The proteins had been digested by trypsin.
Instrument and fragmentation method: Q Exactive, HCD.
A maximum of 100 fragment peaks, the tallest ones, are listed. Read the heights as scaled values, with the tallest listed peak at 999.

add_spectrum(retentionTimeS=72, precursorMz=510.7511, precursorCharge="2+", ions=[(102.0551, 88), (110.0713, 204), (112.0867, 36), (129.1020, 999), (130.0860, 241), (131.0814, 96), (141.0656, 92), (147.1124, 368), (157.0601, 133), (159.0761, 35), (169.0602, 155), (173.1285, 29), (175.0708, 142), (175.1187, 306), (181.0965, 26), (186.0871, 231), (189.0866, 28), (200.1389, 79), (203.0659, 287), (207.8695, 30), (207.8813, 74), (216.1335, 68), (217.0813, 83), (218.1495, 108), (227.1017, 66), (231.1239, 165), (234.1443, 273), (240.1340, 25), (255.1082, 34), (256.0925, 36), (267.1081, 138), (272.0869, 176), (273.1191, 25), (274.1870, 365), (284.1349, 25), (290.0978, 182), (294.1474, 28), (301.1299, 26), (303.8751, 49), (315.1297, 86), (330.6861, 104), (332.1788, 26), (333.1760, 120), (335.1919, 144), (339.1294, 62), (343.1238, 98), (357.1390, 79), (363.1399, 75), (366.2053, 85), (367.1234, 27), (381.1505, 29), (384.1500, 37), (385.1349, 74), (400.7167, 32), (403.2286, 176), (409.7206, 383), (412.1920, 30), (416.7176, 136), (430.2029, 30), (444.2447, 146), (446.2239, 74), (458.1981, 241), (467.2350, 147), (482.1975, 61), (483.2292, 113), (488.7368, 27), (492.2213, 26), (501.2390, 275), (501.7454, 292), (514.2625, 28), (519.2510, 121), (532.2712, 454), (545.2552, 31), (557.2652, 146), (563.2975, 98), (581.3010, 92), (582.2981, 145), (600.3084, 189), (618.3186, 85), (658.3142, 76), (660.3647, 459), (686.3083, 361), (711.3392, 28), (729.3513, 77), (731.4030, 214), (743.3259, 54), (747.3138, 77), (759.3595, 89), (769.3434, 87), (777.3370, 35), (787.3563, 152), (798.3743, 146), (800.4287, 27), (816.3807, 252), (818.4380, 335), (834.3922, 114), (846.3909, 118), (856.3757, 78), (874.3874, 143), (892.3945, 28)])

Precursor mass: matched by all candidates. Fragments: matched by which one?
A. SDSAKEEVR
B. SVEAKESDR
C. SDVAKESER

A
b and y ions matched to peaks: 14 for A, 4 for B and 6 for C.

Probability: 0.99
Peaks accounted for: 660.3647 [y5], 532.2712 [y4], 409.7206 [y7^2], 274.1870 [y2], 818.4380 [y7], 175.1187 [y1], 501.7454 [parent-18^2], 203.0659 [b2], 731.4030 [y6], 290.0978 [b3], 272.0869 [b3-18], 403.2286 [y3], 467.2350 [y8^2], 175.0708 [a2], 330.6861 [y5^2], 343.1238 [b4-18], 102.0551 [imm. E], 366.2053 [y6^2], 747.3138 [b7], 112.0867 [imm. R-17], 400.7167 [y7-18^2], 514.2625 [y4-18], 800.4287 [y7-18], 301.1299 [b6-17^2]